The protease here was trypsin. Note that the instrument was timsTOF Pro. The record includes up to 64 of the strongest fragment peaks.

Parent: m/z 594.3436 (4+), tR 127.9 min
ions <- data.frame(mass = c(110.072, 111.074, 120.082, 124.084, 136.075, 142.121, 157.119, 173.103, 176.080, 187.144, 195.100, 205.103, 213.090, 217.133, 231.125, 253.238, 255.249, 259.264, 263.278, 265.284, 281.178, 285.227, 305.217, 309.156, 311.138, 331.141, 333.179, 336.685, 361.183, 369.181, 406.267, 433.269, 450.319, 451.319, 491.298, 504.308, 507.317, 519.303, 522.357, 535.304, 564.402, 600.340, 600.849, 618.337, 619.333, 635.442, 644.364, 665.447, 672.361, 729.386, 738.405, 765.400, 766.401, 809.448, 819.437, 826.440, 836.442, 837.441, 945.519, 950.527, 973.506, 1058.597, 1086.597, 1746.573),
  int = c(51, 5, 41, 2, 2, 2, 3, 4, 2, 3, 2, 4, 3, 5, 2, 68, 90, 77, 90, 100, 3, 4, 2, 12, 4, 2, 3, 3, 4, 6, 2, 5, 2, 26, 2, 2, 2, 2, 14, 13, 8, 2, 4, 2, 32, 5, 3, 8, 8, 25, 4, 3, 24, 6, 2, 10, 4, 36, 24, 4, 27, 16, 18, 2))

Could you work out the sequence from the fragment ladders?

Precursor at m/z 594.3436 and 4+, hence neutral mass 2373.345 Da.

The y ladder begins at 19.018 (water plus a proton) and is read from the C-terminus:
y1 451.319: +432.301 = K(+304.21)
y2 564.402: +113.083 = L/I
y3 665.447: +101.045 = T
Going from the last y ion to the whole peptide (MH+): 1708.91 = a gap, not read here

Beginning at a proton (1.007), read the b ions from the N-terminus:
b1 406.267: +405.260 = T with the terminal +304.21
b2 535.304: +129.037 = E
b3 672.361: +137.057 = H
b4 729.386: +57.025 = G
b5 826.440: +97.054 = P
b6 973.506: +147.066 = F
b7 1086.597: +113.091 = L/I

Joining the ladders at b 1086.597 and y 665.447: 623.32 = a gap, not read here

From these steps alone: [TMTpro]-TEHGPFL[623.32]TLK[TMTpro]. Read L as L or I.

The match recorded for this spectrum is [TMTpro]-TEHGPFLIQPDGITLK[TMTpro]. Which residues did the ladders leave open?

IQPDGI accounts for the 623.32 gap (calc. 623.328).
Total: 2373.355 Da calculated, 2373.345 Da from the precursor.

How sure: 0.99
Peak assignments: 110.07 imm(H), 111.07 imm(H) iso1, 120.08 imm(F), 336.69 b3++, 406.27 b1+, 451.32 y1+, 507.32 a2+, 535.30 b2+, 564.40 y2+, 600.34 b8++, 644.36 a3+, 665.45 y3+, 672.36 b3+, 729.39 b4+, 826.44 b5+, 973.51 b6+, 1058.60 a7+, 1086.60 b7+